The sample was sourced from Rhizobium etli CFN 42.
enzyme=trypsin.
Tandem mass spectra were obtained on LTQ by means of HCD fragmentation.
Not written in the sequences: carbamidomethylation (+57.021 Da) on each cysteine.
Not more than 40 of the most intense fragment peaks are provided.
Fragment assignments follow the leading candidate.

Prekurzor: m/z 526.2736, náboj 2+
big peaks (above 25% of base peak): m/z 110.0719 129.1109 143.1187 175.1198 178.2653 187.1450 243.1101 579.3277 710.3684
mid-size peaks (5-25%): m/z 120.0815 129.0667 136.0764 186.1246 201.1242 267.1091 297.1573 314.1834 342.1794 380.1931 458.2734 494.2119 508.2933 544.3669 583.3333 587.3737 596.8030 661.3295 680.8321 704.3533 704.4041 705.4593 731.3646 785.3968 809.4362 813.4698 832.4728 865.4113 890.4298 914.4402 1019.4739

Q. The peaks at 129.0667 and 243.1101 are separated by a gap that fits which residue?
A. The gap comes to 114.0434. The residue that fits is asparagine (N), residue mass 114.0429.

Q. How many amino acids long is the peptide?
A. 10 residues.

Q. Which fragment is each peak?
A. 175.1198 = y1 +R; 508.2933 = y4 +GYL; 579.3277 = y5 +A; 710.3684 = y6 +M; 809.4362 = y7 +V; 129.0667 = b2 +GA; 243.1101 = b3 +N; 342.1794 = b4 +V; 314.1834 = a4; 136.0764 = imm. Y

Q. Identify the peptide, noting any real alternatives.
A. GANVMAGYLR
Assignment confidence: 0.99

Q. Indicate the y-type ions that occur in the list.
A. y1, y4, y5, y6 and y7.

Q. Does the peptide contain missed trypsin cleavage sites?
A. None.

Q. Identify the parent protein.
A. Long-chain-fatty-acid--acyl-carrier protein ligase protein (aas, Q2KBF4), residues 975 to 984.

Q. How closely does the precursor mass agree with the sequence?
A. +4.4 ppm, based on a calculated m/z of 526.2713.